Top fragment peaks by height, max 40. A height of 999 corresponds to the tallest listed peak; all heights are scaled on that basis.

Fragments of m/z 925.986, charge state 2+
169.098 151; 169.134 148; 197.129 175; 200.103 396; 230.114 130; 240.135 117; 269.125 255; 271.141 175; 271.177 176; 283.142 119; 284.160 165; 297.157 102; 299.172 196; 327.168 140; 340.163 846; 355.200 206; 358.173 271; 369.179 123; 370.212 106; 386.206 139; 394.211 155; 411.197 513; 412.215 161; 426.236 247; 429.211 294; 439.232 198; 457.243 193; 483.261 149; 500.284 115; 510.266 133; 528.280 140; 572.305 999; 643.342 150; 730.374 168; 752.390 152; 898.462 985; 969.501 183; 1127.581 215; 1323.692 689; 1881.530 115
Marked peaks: 169.098 is int AP, 169.134 is int PV-CO, 197.129 is int PV, 200.103 is b3, 230.114 is int SAA, 240.135 is int AAP, 271.177 is a4, 284.160 is int PVS, 299.172 is b4, 327.168 is int SAAP, 355.200 is int APVS, 369.179 is int APAE, 386.206 is b5, 426.236 is int PVSAA, 439.232 is b6-H2O, 457.243 is b6, 500.284 is a7, 510.266 is b7-H2O, 528.280 is b7, 572.305 is y6, 643.342 is y7, 730.374 is y8, 898.462 is y10, 969.501 is y11, 1127.581 is y13, 1323.692 is y15
Proposed peptide: AGAVSAAPVSAAPASAPAEAGK
Confidence: almost certain
Runners-up: none
Modifications: none; Elemental formula: C79H131N23O28; Calculated monoisotopic mass: 1849.9534 Da; Intensity explained: 66%; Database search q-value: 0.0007; From protein: Putative Cytochrome c (NITMOv2_0731, A0A0K2G980); Observed mass: 1849.957 Da; Residues the ladder does not order: A1-A3, P8-V9, S10-A11, P13-A14, P17-K22

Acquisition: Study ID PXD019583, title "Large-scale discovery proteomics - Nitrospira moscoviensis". Species of origin: Nitrospira moscoviensis. Experimental condition: strain: M-1; genome: NZ_CP011801.1; material: cells; medium: NOB mineral salts medium with nitrite; setting: membrane bioreactor, steady state; extract: membrane protein fraction (DDM solubilised). Protease used: trypsin. The data come from Q Exactive.